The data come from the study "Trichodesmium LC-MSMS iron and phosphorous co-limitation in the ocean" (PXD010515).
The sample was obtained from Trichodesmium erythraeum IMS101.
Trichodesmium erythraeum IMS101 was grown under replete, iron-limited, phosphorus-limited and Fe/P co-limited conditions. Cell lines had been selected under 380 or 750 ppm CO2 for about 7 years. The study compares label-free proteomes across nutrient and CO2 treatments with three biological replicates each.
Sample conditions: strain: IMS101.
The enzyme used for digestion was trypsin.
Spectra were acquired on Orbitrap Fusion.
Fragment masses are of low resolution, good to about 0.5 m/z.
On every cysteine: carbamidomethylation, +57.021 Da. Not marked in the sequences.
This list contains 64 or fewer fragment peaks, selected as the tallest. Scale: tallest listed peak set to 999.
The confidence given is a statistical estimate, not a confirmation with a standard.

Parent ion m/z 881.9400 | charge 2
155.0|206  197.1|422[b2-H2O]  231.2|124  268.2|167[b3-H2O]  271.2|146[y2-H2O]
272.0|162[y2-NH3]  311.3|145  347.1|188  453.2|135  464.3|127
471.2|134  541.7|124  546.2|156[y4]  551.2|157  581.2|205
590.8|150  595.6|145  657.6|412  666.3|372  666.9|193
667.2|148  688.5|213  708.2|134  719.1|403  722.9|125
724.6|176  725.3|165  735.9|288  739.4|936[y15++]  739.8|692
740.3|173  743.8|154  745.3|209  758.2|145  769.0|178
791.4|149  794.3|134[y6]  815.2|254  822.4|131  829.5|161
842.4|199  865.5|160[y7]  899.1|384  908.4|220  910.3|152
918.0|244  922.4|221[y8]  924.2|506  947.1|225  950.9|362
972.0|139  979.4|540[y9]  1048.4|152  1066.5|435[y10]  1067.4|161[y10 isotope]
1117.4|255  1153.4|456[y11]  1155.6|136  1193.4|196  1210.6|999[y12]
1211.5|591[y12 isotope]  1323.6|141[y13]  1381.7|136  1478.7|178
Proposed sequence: LTAPGIGSSGGATFEQNR (confidence 0.99)
Modified residues: none; Molecular formula: C74H119N23O27; Mass error: +0.5 ppm; Bond coverage: 10 of 17; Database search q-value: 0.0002; From protein: Aluminium resistance (Tery_1438, Q115U1); Residues: 252-269; Residues the ladder does not order: L1-A3, P4-G5, T13-F14, E15-R18